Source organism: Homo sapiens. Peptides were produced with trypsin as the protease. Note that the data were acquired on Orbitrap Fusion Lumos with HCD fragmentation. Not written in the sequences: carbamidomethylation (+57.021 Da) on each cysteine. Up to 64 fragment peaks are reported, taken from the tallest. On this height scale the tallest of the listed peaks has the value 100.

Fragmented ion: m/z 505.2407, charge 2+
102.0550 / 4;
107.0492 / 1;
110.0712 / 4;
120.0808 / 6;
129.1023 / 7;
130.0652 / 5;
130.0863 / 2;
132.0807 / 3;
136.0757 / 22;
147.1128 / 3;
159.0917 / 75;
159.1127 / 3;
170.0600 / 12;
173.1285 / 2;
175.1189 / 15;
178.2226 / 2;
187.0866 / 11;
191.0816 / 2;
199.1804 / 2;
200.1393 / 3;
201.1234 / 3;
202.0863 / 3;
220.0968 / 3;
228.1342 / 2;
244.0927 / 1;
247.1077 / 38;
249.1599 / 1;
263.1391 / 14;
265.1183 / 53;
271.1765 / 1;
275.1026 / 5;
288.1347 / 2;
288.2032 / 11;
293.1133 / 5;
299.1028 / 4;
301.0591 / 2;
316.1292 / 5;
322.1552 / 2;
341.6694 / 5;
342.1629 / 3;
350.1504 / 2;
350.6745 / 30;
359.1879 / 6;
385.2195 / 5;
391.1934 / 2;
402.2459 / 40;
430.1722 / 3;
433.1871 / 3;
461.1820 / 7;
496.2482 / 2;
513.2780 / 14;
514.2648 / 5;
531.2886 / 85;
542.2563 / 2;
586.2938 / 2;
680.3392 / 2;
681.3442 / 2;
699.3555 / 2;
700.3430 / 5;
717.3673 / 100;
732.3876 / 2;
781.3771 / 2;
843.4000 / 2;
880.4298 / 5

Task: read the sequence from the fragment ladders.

The neutral mass is 1008.467 Da for the 2+ precursor at m/z 505.2407.

Stepping through the y ions from the C-terminus, beginning from water plus a proton (19.018):
y1 175.1189: +156.1011 = R
y2 288.2032: +113.0843 = L/I
y3 402.2459: +114.0427 = N
y4 531.2886: +129.0427 = E
y5 717.3673: +186.0787 = W
y6 880.4298: +163.0625 = Y
Delta mass, final y ion to intact peptide (MH+): 129.04 = E

The sequence assigned to this spectrum is EYWENLR, and its computed mass is 1008.466 Da. The steps do not tell L from I, so the letters chosen there are not shown by the ladders.

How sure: 99%
Identified fragments: 102.0550: a1 | 136.0757: immonium Y | 159.0917: immonium W | 175.1189: y1 | 200.1393: internal NL-CO | 228.1342: internal NL | 244.0927: internal EN | 265.1183: a2 | 271.1765: y2-NH3 | 275.1026: b2-H2O | 288.1347: internal WE-CO | 288.2032: y2 | 293.1133: b2 | 316.1292: internal WE | 322.1552: internal YW-CO | 350.1504: internal YW | 350.6745: y5-NH3^2 | 359.1879: y5^2 | 385.2195: y3-NH3 | 402.2459: y3 | 430.1722: internal WEN | 461.1820: b3-H2O | 513.2780: y4-H2O | 514.2648: y4-NH3 | 531.2886: y4 | 699.3555: y5-H2O | 700.3430: y5-NH3 | 717.3673: y5 | 880.4298: y6